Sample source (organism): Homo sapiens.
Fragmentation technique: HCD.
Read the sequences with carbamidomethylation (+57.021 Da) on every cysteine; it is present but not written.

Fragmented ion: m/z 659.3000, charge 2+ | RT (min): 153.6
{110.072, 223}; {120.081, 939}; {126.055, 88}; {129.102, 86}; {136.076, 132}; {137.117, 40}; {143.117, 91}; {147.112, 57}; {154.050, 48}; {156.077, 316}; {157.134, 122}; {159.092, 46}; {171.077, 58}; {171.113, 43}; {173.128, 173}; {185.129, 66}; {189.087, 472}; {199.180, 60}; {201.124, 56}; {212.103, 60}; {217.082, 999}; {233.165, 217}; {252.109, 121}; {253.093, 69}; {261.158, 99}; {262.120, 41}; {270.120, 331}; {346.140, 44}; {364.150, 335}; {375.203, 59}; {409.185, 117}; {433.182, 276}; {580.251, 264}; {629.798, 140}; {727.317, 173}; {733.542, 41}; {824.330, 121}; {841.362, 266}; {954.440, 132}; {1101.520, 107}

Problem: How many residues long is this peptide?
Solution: Its length is 10 residues.

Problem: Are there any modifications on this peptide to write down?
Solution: None to report.

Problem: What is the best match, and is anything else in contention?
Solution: SEFLNFFYNH (very high, 99%)

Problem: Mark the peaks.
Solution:
110.072 → imm. H
120.081 → imm. F
136.076 → imm. Y
156.077 → y1
189.087 → a2
217.082 → b2
233.165 → int(FL-CO)
252.109 → y2-H2O
253.093 → y2-NH3
261.158 → int(FL)
262.120 → int(NF)
270.120 → y2
346.140 → b3-H2O
364.150 → b3
375.203 → int(FLN)
409.185 → int(NFF)
433.182 → y3
580.251 → y4
727.317 → y5
824.330 → y6-NH3
841.362 → y6
954.440 → y7
1101.520 → y8

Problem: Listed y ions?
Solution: y1, y2, y3, y4, y5, y6, y7 and y8.

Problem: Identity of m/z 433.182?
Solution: The ion y3 accounts for m/z 433.182: the last 3 residues (YNH), charge 1+.

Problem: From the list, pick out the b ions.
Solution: b2 and b3.